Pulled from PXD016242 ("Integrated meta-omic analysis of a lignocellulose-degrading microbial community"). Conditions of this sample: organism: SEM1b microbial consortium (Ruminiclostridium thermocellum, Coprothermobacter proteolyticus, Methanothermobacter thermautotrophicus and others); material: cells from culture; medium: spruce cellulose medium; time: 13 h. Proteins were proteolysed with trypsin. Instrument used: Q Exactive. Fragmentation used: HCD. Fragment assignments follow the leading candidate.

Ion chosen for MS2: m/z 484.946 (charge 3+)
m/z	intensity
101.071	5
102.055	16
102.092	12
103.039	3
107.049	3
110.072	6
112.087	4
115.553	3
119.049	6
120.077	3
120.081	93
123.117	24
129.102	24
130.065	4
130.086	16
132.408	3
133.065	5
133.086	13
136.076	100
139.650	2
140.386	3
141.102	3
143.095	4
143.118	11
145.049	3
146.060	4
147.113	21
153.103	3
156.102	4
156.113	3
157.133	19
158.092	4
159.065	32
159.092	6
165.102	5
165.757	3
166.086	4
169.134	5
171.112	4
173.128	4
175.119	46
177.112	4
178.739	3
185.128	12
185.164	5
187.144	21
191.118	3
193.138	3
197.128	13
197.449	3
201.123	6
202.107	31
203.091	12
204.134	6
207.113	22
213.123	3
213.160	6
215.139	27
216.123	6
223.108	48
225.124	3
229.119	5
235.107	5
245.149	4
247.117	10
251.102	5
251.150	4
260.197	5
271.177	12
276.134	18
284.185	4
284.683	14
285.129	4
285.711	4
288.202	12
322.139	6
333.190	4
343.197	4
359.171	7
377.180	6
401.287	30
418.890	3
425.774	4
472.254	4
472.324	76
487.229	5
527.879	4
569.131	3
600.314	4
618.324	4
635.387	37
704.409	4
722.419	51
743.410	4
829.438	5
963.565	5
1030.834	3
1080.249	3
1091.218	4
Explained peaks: 175.119 = y1; 288.202 = y2; 401.287 = y3; 472.324 = y4; 635.387 = y5; 722.419 = y6; 963.565 = y9; 276.134 = b2; 377.180 = b3; 618.324 = b6; 158.092 = y1-NH3; 271.177 = y2-NH3; 704.409 = y6-H2O; 359.171 = b3-H2O; 472.254 = b4-H2O; 600.314 = b6-H2O; 143.118 = int GI-CO; 157.133 = int IA-CO; 171.112 = int GI; 173.128 = int IS-CO; 185.128 = int IA; 187.144 = int TI-CO; 197.128 = int TI-H2O; 201.123 = int IS; 207.113 = int YA-CO; 215.139 = int TI; 223.108 = int SY-CO; 235.107 = int YA; 251.102 = int SY; 322.139 = int SYA; 343.197 = int QTI; 101.071 = imm. Q; 112.087 = imm. R-NH3; 120.081 = imm. F; 136.076 = imm. Y
Interpretation: FQTIAGISYALLR (confidence 0.99)
Mods: none
Formula: C68H109N17O18
Matched intensity: 63%
Bond coverage: 10 of 12
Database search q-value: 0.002
Protein match: Uncharacterized protein (COPRO5265_0662, B5Y8B3)
Protein's organism: Coprothermobacter proteolyticus